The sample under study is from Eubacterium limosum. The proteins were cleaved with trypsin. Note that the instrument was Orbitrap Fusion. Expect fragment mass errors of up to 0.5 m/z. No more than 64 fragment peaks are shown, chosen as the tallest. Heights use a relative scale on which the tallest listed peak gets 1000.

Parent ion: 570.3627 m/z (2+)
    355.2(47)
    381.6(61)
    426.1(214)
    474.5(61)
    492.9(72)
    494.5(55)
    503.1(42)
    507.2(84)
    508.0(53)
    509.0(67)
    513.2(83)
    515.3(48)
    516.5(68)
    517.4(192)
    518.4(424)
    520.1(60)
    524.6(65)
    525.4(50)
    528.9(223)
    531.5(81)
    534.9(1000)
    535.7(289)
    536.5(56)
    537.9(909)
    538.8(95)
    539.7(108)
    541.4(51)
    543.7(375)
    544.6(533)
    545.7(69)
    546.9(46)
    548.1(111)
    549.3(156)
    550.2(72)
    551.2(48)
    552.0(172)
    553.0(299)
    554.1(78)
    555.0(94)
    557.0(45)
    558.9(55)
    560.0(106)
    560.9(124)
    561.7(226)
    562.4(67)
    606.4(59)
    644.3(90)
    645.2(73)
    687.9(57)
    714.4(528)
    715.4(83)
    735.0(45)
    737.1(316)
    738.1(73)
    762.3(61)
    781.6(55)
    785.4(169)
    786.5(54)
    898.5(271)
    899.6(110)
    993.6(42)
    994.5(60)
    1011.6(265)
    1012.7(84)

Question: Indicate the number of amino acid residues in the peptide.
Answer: Length: 11 residues.

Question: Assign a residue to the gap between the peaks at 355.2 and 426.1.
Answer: Gap: 70.9 | Match: alanine (A) | Residue mass: 71.0

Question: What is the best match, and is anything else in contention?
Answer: KLLAPGTQAIK [99%]

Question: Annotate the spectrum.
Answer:
* 714.4 = y7
* 785.4 = y8
* 898.5 = y9
* 1011.6 = y10
* 355.2 = b3
* 426.1 = b4
* 994.5 = y10-NH3
* 715.4 = y7 13C
* 786.5 = y8 13C
* 899.6 = y9 13C
* 1012.7 = y10 13C

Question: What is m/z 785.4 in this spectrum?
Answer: The ion y8 gives the peak at m/z 785.4; it corresponds to the last 8 residues (APGTQAIK), charge 1+.